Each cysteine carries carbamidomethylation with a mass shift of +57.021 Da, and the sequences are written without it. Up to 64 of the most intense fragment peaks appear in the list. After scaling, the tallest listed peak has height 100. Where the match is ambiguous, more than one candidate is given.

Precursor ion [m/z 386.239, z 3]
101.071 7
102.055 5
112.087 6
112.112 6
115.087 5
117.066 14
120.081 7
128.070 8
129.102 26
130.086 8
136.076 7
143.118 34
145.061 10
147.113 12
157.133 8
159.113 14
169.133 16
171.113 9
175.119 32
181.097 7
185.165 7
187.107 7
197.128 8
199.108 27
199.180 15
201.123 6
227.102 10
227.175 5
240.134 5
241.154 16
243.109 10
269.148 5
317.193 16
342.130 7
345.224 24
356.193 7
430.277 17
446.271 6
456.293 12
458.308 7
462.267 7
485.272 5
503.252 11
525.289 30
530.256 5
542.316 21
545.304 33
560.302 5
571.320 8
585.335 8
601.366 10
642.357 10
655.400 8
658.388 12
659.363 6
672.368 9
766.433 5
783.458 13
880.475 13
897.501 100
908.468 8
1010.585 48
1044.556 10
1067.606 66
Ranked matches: {"KGLEKVGANLK": 0.75}
Observed mass: 1155.695 Da
Ions assigned: 102.055 -> Imm-E, 129.102 -> y1-18, 130.086 -> y1-17, 147.113 -> y1, 485.272 -> y5-17, 601.366 -> y6, 655.400 -> b6, 766.433 -> b8-17, 783.458 -> b8, 880.475 -> b9-17, 897.501 -> b9, 1010.585 -> b10

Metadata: Source organism: Nicotiana benthamiana. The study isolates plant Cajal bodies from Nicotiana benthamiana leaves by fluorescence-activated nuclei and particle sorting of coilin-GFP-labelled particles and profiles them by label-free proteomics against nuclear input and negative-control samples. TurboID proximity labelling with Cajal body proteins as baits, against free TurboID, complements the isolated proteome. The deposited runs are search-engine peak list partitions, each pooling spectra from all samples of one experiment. enzyme=trypsin. Charge deconvolution was applied to those fragments whose charge was readable.